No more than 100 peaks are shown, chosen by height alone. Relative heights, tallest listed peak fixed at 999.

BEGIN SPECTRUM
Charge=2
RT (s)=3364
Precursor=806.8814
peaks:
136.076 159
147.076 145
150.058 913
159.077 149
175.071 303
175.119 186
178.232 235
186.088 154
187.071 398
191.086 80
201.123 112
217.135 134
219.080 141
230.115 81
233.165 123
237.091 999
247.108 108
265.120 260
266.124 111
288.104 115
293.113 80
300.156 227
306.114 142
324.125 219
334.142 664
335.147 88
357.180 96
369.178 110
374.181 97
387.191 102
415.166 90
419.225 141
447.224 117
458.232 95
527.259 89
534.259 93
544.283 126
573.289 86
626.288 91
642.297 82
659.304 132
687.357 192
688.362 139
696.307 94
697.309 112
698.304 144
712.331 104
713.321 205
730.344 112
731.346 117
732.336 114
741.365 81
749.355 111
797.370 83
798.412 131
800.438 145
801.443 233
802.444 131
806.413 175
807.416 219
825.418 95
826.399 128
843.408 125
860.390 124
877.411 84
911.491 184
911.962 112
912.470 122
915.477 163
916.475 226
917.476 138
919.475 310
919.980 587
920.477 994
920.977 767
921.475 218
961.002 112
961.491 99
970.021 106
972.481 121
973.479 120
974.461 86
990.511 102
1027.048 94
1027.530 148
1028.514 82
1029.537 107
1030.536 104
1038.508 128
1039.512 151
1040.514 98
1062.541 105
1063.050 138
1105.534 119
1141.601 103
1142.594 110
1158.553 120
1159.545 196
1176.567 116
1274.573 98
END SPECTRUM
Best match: GEFLSNTQLDALSSM
ID confidence: confident
Theoretical neutral mass: 1611.7450 Da; Error: +2.0 ppm; Intensity explained: 33%; Cleavages seen: 12 of 14; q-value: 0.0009; Cleavage: one end was not made by the enzyme
Fragment annotation: 150.058 -> y1; 159.077 -> a2; 187.071 -> b2; 219.080 -> y2-H2O; 237.091 -> y2; 300.156 -> internal LDA; 306.114 -> y3-H2O; 324.125 -> y3; 334.142 -> b3; 335.147 -> b3+i; 357.180 -> internal QLD; 387.191 -> internal DALS; 447.224 -> b4; 534.259 -> b5; 731.346 -> b7-H2O; 732.336 -> b7-NH3; 749.355 -> b7; 860.390 -> b8-NH3; 877.411 -> b8; 972.481 -> b9-H2O; 973.479 -> b9-H2O+i; 990.511 -> b9; 1105.534 -> b10; 1158.553 -> b11-H2O; 1159.545 -> b11-NH3; 1176.567 -> b11

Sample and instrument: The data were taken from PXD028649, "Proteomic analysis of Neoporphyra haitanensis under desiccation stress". The sample is from Pyropia haitanensis. The digesting enzyme was trypsin. Instrument: Orbitrap Fusion Lumos (fragmentation by HCD).